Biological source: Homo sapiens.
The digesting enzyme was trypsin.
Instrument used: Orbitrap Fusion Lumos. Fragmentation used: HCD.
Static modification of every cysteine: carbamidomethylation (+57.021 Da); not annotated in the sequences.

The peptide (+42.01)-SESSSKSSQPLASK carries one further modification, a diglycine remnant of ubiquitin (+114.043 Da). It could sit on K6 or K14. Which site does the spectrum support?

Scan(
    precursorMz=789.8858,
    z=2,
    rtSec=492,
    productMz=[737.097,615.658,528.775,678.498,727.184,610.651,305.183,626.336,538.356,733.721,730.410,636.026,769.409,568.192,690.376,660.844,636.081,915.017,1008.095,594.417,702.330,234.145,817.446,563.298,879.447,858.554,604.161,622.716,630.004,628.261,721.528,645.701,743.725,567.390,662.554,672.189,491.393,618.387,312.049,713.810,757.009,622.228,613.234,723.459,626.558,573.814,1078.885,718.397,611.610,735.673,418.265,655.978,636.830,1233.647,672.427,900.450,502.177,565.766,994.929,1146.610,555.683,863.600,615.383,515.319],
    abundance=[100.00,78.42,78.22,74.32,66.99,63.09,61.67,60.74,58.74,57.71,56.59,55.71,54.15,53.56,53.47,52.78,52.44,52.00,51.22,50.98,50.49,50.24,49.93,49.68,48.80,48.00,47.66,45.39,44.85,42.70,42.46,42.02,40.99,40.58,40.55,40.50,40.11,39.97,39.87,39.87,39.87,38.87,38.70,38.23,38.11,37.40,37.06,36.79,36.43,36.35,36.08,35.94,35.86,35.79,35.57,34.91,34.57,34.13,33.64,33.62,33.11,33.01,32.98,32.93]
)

The observation of y2 at 234.145, y3 at 305.183 and y7 at 730.410 is consistent with K6 and inconsistent with K14. The site is K6, and the peptide is written (+42.01)-SESSSK(+114.04)SSQPLASK.

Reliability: high, 99%
Assigned peaks: 234.145 -> y2, 305.183 -> y3, 418.265 -> y4, 502.177 -> b5-H2O, 515.319 -> y5, 573.814 -> y10^2, 660.844 -> y12^2, 730.410 -> y7, 817.446 -> y8, 1146.610 -> y10, 1233.647 -> y11